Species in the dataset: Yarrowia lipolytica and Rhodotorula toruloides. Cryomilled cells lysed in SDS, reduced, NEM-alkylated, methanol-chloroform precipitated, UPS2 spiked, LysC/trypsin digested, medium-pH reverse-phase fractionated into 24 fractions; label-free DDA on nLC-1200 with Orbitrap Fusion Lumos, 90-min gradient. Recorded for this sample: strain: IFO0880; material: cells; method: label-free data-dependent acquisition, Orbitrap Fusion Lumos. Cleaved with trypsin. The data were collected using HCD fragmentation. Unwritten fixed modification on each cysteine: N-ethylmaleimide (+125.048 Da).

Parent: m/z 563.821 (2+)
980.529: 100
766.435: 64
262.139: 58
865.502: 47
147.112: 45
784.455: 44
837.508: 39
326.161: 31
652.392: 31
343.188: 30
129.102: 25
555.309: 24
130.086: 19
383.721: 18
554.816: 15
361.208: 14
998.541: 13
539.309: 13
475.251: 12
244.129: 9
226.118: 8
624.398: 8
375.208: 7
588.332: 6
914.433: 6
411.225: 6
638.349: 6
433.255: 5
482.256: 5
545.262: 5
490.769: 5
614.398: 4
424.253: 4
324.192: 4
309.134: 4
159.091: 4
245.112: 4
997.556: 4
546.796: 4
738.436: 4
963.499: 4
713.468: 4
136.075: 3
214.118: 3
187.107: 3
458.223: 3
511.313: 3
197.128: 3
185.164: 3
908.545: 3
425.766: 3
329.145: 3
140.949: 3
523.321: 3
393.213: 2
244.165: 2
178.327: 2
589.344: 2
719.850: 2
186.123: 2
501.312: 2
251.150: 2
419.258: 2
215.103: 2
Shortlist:
1. WRPVINVDK [0.99]
Mods: none
Chemical formula: C52H83N15O13
Theoretical neutral mass: 1125.6295 Da
Intensity explained: 88%
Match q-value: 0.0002
Specificity: one end was not made by the enzyme
Residues whose order the peaks leave open: W1-R2, P3-V4
Ion assignments:
b8+	980.529
b6+	766.435
y2+	262.139
b7+	865.502
y1+	147.112
y7+	784.455
a7+	837.508
b2-NH3+	326.161
b5+	652.392
b2+	343.188
y1-H2O+	129.102
p-NH3++	555.309
y1-NH3+	130.086
b6++	383.721
p-H2O++	554.816
y3+	361.208
b4+	539.309
y4+	475.251
y2-H2O+	244.129
a5+	624.398
b6-NH3++	375.208
y5+	588.332
internal PVINVD	638.349
b7++	433.255
b8-NH3++	482.256
b8++	490.769
b7-H2O++	424.253
W immonium	159.091
y2-NH3+	245.112
a6+	738.436
b8-NH3+	963.499
internal NV	214.118
internal VD-CO	187.107
y4-NH3+	458.223
a4+	511.313
internal PV	197.128
internal NVD	329.145
internal PVINV	523.321
internal NV-CO	186.123
internal VD	215.103